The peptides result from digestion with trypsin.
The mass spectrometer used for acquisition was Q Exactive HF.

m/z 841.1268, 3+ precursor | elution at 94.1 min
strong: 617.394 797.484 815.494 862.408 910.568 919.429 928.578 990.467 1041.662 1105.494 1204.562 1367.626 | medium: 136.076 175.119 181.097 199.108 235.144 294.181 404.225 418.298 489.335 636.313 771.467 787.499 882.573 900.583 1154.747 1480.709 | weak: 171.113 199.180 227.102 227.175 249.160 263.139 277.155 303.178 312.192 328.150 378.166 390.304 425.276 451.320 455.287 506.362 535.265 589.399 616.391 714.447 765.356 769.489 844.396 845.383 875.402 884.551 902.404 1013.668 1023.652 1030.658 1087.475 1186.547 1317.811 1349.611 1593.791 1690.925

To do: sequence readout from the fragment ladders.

Taking the precursor at m/z 841.1268 with its charge of 3+, we get a neutral mass of 2520.359 Da.

Take water plus a proton (19.018) as the start and read the y series from the C-terminus:
y1 175.119: +156.101 = R
y2 303.178: +128.059 = Q
y3 404.225: +101.047 = T
y4 535.265: +131.040 = M
y5 636.313: +101.048 = T
y6 765.356: +129.043 = E
y7 862.408: +97.052 = P
y8 919.429: +57.021 = G
y9 990.467: +71.038 = A
y10 1105.494: +115.027 = D
y11 1204.562: +99.068 = V
y12 1367.626: +163.064 = Y
y13 1480.709: +113.083 = L/I
y14 1593.791: +113.082 = L/I
Remaining mass between the last y ion and MH+: 927.57 = an unassigned stretch

b series, reading in from the N-terminus, initial value a proton (1.007):
b1 418.298: +417.291 = L/I with the terminal +304.21
b2 489.335: +71.037 = A
b3 617.394: +128.059 = Q
b4 714.447: +97.053 = P
b5 815.494: +101.047 = T
b6 928.578: +113.084 = L/I
b7 1041.662: +113.084 = L/I
b8 1154.747: +113.085 = L/I
b9 1317.811: +163.064 = Y

The peptide matched here is [TMTpro]-IAQPTLLLYVDAGPETMTQR; its mass is calculated as 2520.358 Da. These steps cannot tell L from I.

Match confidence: almost certain
Peak annotations: immonium Y = 136.08; int(PT-CO) = 171.11; y1 = 175.12; int(PT-H2O) = 181.10; int(PT) = 199.11; int(LL-CO) = 199.18; int(PE) = 227.10; int(LL) = 227.18; int(YV-CO) = 235.14; int(LY-CO) = 249.16; int(YV) = 263.14; int(LY) = 277.16; int(PTL-H2O) = 294.18; y2 = 303.18; int(PTL) = 312.19; int(PET) = 328.15; int(YVD) = 378.17; a1 = 390.30; y3 = 404.23; b1 = 418.30; int(PTLL) = 425.28; b2 = 489.34; y4 = 535.27; a3 = 589.40; b3 = 617.39; y5 = 636.31; b4 = 714.45; y6 = 765.36; a5 = 787.50; b5-H2O = 797.48; b5 = 815.49; y7-H2O = 844.40; y7-NH3 = 845.38; y7 = 862.41; a6 = 900.58; y8-NH3 = 902.40; b6-H2O = 910.57; y8 = 919.43; b6 = 928.58; y9 = 990.47; a7 = 1013.67; b7-H2O = 1023.65; b7 = 1041.66; y10-H2O = 1087.48; y10 = 1105.49; b8 = 1154.75; y11-H2O = 1186.55; y11 = 1204.56; b9 = 1317.81; y12-H2O = 1349.61; y12 = 1367.63; y13 = 1480.71; y14 = 1593.79